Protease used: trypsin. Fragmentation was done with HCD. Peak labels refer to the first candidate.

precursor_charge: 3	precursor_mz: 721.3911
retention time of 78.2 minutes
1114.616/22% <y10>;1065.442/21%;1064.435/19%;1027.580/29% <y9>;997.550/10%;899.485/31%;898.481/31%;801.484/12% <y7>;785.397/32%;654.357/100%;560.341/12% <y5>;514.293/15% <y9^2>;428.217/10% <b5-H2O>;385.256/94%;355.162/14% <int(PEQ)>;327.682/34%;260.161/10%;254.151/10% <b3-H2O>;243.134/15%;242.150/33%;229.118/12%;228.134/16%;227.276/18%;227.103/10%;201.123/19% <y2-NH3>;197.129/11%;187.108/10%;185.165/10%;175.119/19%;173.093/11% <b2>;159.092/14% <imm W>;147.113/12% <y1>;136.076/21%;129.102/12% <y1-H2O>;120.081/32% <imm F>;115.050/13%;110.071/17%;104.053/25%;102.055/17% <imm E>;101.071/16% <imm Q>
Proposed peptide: ATVSSWGFVISPEQILQTAK
How sure: good
Monoisotopic mass: 2161.1419 Da; Explained intensity: 30%; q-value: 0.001; Termini: one end was not made by the enzyme; Order taken from the database: A1-T2, V3-I10, P12-E13, Q14-I15, L16-A19